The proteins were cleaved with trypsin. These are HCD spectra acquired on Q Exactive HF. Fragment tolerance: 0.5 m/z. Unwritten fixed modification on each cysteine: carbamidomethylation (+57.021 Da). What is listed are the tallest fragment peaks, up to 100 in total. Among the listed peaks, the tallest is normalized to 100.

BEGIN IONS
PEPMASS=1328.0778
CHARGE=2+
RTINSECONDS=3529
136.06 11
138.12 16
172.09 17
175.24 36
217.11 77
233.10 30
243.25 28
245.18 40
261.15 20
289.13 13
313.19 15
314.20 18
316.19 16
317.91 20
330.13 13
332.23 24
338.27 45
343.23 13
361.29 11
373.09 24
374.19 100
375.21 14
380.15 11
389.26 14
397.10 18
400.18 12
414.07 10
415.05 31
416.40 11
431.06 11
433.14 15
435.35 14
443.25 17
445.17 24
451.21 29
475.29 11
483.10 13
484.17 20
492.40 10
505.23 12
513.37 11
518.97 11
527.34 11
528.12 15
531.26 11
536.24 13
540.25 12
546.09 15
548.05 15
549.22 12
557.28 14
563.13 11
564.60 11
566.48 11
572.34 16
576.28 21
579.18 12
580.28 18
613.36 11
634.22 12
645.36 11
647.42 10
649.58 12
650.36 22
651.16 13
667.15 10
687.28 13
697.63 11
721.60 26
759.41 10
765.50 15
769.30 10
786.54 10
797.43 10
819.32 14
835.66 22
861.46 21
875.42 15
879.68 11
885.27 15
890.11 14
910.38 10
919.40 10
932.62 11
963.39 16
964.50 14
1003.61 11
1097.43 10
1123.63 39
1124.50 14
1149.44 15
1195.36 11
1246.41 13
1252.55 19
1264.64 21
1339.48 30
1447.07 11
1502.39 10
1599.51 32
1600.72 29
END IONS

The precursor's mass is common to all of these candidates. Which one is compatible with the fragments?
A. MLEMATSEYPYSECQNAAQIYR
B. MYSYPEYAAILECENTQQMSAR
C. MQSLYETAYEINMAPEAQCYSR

A; MLEMATSEYPYSECQNAAQIYR.

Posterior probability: 99%
Peak identities: 136.06 imm. Y, 175.24 y1, 217.11 a2, 245.18 b2, 338.27 y2, 374.19 b3, 375.21 b3 13C, 451.21 y3, 505.23 b4, 576.28 b5, 579.18 y4, 650.36 y5, 721.60 y6, 835.66 y7, 875.42 b8-H2O, 963.39 y8, 1123.63 y9, 1124.50 y9 13C, 1252.55 y10, 1339.48 y11, 1599.51 y13